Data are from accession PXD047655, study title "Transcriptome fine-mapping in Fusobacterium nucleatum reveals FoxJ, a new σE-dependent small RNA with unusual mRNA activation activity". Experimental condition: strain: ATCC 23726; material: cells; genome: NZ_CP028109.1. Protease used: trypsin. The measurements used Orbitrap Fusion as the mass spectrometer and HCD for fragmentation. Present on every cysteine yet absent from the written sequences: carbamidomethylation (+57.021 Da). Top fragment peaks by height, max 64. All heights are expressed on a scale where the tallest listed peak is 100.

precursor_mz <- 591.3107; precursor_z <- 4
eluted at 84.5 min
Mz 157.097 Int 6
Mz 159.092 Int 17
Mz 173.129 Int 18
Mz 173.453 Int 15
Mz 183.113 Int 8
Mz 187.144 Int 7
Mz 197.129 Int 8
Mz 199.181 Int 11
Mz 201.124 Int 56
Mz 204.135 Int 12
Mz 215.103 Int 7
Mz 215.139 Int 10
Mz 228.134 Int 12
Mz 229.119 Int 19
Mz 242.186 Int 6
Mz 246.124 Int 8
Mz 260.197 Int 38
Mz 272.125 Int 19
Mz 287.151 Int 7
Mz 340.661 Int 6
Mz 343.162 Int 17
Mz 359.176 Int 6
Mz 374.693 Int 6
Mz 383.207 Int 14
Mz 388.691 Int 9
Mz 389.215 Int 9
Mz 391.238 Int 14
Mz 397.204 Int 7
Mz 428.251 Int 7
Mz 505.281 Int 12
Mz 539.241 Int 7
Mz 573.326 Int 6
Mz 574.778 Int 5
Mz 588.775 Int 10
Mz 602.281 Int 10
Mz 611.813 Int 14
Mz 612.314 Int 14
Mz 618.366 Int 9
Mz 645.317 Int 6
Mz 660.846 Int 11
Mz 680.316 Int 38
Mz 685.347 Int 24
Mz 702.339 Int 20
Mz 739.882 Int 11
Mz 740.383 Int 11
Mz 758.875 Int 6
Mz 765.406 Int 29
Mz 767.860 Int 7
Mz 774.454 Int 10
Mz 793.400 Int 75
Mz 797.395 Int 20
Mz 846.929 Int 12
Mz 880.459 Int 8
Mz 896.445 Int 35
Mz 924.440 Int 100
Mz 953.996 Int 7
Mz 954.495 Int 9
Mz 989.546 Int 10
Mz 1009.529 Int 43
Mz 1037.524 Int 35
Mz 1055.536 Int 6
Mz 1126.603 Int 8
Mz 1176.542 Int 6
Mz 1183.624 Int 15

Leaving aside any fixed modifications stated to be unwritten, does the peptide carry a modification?
Modifications to report: none.

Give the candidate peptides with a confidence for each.
AGVDIITVDSAHGHSQGVINMIK
Confidence: near certain, 99%

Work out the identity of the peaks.
y2 at 260.197, y3 at 391.238, y4 at 505.281, y5 at 618.366, y7 at 774.454, y9 at 989.546, y10 at 1126.603, y11 at 1183.624, y12++ at 660.846, y14++ at 739.882, y15++ at 797.395, y16++ at 846.929, y18++ at 953.996, b3 at 228.134, b4 at 343.162, y2-H2O at 242.186, y14++ M+1 at 740.383, y18++ M+1 at 954.495

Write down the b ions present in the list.
b3 and b4.